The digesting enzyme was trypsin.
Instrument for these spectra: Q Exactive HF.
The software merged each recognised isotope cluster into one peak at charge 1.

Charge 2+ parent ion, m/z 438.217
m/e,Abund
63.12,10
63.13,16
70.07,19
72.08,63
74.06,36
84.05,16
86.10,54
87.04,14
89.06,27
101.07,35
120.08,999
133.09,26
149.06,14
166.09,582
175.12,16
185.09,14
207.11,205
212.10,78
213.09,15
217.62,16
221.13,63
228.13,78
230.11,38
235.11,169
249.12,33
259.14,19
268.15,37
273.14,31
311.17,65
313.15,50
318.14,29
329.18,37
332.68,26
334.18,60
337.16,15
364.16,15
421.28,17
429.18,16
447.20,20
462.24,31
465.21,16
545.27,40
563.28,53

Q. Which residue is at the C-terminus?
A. It is phenylalanine (F).

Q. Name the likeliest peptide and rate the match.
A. SFVQTFF (prob. 95%)

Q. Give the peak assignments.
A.
y1 +F 166.09
y2 +F 313.15
b2 +SF 235.11
b3 +V 334.18
b4 +Q 462.24
b5 +T 563.28
b5-H2O 545.27
a2 207.11
internal-QT-H2O 212.10
internal-TF-CO 221.13
internal-VQ 228.13
internal-QT 230.11
internal-TF 249.12
internal-VQT-H2O 311.17
internal-VQT 329.18
immonium V 72.08
immonium T 74.06
immonium Q-NH3 84.05
immonium Q 101.07
immonium F 120.08